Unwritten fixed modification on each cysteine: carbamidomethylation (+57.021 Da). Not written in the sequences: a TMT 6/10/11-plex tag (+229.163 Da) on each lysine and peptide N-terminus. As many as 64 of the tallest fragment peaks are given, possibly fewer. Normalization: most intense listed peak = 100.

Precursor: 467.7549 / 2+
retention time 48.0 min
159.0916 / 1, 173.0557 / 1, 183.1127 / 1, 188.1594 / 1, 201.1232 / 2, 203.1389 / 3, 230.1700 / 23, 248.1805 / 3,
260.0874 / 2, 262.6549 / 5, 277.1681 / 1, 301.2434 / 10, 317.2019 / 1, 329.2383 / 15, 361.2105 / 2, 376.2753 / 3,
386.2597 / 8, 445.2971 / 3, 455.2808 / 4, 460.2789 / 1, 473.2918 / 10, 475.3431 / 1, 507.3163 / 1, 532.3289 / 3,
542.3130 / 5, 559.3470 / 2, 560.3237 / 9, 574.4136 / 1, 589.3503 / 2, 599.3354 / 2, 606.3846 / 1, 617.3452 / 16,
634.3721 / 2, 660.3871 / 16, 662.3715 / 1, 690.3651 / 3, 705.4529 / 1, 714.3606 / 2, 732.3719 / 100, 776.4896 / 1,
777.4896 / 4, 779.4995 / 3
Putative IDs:
* VGSSGDIA - 0.99
PTMs: only the fixed ones
Monoisotopic mass: 933.4970 Da
Precursor error: -1.9 ppm
Intensity explained: 78%
Taxon: Mus musculus
Neutral mass: 933.495 Da
Cleavage: one end was not made by the enzyme
Peak identities: int GD 173.0557; y2 203.1389; tag ion 230.1700; int SGD 260.0874; a1 301.2434; b1 329.2383; b2 386.2597; a3 445.2971; b3-H2O 455.2808; b3 473.2918; a4 532.3289; b4-H2O 542.3130; b4 560.3237; a5 589.3503; b5-H2O 599.3354; b5 617.3452; b6-H2O 714.3606; b6 732.3719

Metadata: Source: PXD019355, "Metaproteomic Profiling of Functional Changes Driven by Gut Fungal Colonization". The sample is from Mus musculus. Conditions of this sample: material: jejunal tissue. The sample was digested using trypsin. Fragmentation: HCD; instrument: Orbitrap Fusion Lumos.